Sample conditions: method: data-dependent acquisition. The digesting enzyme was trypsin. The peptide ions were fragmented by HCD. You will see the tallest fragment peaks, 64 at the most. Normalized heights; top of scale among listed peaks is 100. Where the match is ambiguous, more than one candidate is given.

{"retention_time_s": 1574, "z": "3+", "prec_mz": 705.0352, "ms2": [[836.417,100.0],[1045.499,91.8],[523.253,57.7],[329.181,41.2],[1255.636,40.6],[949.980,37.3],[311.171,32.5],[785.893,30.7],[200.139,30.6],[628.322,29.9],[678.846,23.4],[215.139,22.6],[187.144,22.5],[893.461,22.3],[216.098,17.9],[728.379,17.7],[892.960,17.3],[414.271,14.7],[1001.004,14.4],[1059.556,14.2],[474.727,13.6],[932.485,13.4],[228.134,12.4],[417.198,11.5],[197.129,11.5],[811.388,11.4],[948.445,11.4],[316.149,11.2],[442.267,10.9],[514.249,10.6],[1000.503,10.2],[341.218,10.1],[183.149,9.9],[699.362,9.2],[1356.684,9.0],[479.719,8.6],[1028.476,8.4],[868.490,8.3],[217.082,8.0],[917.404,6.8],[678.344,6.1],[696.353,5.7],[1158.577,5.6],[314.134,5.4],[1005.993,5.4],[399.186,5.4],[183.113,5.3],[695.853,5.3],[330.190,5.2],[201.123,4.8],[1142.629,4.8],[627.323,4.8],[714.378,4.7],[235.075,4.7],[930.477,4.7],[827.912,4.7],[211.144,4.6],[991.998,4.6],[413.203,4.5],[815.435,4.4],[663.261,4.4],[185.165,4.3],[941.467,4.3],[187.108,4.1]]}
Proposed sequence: ITNITDVTPIPHN(-17.03)GC(+57.02)RPPK
Assignment confidence: likely, 75%
Lower-ranked matches: anything else (unlikely, 25%)
Annotation: 341.218 [y3 +PPK], 714.378 [y6 +GC(+57.02)R], 811.388 [y7 +N(-17.03)], 948.445 [y8 +H], 474.727 [y8(2+)], 1045.499 [y9 +P], 523.253 [y9(2+)], 1158.577 [y10 +I], 1255.636 [y11 +P], 628.322 [y11(2+)], 1356.684 [y12 +T], 678.846 [y12(2+)], 728.379 [y13(2+) +V], 785.893 [y14(2+) +D], 836.417 [y15(2+) +T], 892.960 [y16(2+) +I], 949.980 [y17(2+) +N], 1000.503 [y18(2+) +T], 215.139 [b2 +IT], 329.181 [b3 +N], 442.267 [b4 +I], 1028.476 [y9-NH3], 827.912 [y15-NH3(2+)], 941.467 [y17-NH3(2+)], 991.998 [y18-NH3(2+)], 197.129 [b2-H2O], 311.171 [b3-H2O], 187.144 [a2], 414.271 [a4], 699.362 [p-NH3(3+)], 183.113 [int. VT-H2O], 183.149 [int. PI-CO], 200.139 [int. NI-CO], 201.123 [int. VT], 211.144 [int. PI], 216.098 [int. TN], 217.082 [int. TD], 228.134 [int. NI], 316.149 [int. TDV], 413.203 [int. DVTP], 417.198 [int. TDVT], 893.461 [y16(2+)+i], 1001.004 [y18(2+)+i]